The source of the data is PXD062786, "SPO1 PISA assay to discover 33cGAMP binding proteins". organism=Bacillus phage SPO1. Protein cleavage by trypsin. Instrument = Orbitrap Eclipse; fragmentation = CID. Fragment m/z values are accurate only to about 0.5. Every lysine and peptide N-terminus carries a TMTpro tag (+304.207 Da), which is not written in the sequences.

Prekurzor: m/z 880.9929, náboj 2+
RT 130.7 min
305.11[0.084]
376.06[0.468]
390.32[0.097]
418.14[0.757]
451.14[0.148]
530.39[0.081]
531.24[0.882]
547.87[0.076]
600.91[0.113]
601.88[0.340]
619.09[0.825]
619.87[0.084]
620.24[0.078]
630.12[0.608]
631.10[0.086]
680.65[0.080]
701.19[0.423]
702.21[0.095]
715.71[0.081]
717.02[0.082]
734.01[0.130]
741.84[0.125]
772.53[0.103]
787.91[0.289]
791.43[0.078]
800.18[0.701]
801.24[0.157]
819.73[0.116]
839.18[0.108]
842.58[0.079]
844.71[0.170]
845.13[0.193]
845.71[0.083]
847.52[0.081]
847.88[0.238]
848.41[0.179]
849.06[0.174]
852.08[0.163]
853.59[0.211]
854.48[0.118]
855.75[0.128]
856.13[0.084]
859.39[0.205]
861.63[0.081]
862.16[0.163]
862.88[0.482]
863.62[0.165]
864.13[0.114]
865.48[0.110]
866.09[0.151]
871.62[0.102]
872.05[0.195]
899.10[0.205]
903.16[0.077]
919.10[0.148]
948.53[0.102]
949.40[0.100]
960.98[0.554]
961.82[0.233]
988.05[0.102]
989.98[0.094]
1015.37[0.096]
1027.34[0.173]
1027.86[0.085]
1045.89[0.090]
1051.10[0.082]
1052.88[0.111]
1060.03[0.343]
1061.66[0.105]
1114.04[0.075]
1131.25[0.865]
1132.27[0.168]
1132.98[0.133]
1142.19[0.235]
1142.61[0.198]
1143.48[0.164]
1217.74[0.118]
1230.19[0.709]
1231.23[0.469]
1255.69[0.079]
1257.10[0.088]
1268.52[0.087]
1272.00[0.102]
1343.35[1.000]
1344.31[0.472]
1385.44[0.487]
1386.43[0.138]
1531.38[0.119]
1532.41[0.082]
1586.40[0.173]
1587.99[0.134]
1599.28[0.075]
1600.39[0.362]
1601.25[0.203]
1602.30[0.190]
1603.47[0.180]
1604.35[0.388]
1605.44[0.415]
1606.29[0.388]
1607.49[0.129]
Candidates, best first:
1. LIVAVVQDQDSNR [99%]
PTMs: only the fixed ones | Cleavages seen: 10 of 12 | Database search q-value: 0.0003
Identified fragments: {"y3+": 376.06, "y5+": 619.09, "y6+": 734.01, "y7+": 862.16, "y8+": 960.98, "y9+": 1060.03, "y10+": 1131.25, "y11+": 1230.19, "y12+": 1343.35, "b1+": 418.14, "b2+": 531.24, "b3+": 630.12, "b4+": 701.19, "b5+": 800.18, "b7+": 1027.34, "b8+": 1142.61, "b10+": 1385.44, "b12+": 1586.40, "y5-H2O+": 600.91, "y6-NH3+": 717.02, "y10-NH3+": 1114.04, "parent-H2O++": 871.62, "b3+ isotope": 631.10, "b4+ isotope": 702.21, "b5+ isotope": 801.24, "y8+ isotope": 961.82, "y10+ isotope": 1132.27, "b8+ isotope": 1143.48, "y11+ isotope": 1231.23, "y12+ isotope": 1344.31, "b10+ isotope": 1386.43}